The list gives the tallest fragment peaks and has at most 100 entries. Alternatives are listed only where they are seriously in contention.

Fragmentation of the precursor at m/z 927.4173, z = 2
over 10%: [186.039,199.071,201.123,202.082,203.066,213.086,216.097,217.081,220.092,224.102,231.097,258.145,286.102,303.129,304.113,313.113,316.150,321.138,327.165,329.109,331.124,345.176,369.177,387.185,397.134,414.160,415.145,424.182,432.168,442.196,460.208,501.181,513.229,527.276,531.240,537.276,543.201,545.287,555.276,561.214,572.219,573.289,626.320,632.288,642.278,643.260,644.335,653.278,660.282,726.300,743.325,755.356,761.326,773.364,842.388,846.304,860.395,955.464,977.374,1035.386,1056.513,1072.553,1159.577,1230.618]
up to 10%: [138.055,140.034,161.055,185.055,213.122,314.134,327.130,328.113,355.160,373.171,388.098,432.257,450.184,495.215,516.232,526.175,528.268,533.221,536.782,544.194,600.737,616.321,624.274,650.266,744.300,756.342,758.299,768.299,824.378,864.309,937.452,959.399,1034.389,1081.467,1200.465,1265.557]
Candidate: SGLSDLAESLTNDTETNS
ID confidence: very high
Mods: none
Molecular formula: C73H120N20O36
Calculated monoisotopic mass: 1852.8174 Da
Matched intensity: 57%
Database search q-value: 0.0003
Source protein: THO complex subunit 1 (Thoc1, Q8R3N6)
Organism: Mus musculus
Neutral mass: 1852.820 Da
Peak labels: 199.071 is internal-ES-H2O, 201.123 is internal-LS, 202.082 is y_2-H2O, 203.066 is y_2-NH3, 213.086 is internal-TE-H2O, 216.097 is internal-TN, 217.081 is internal-ES, 220.092 is y_2, 231.097 is internal-TE, 258.145 is b_3, 303.129 is y_3-H2O, 304.113 is y_3-NH3, 313.113 is internal-TND-H2O, 316.150 is internal-LSD, 321.138 is y_3, 327.165 is b_4-H2O, 331.124 is internal-TND, 345.176 is b_4, 373.171 is internal-GLSD, 387.185 is internal-SDLA, 432.168 is y_4-H2O, 442.196 is b_5-H2O, 450.184 is y_4, 460.208 is b_5, 533.221 is y_5-H2O, 555.276 is b_6-H2O, 573.289 is b_6, 626.320 is b_7-H2O, 644.335 is b_7, 755.356 is b_8-H2O, 773.364 is b_8, 842.388 is b_9-H2O, 860.395 is b_9, 864.309 is y_8-NH3, 955.464 is b_10-H2O, 1056.513 is b_11-H2O, 1081.467 is y_10
Likely also present: SM[+15.9949]DHFDDIGPSVVMASPGMIQNGLSR, 3+, precursor 926.43. Ions: 432.257 is y_4, 1034.389 is b_9, 1072.553 is y_10, 1230.618 is y_12

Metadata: Derived from Mus musculus. Conditions of this sample: strain: Pkd1 flox/flox; Pax8rtTA; TetOCre; material: primary kidney cell culture; extract: anti-Anks3 immunoprecipitate, 75 kDa gel band. Digested with trypsin. Spectra from Q Exactive Plus.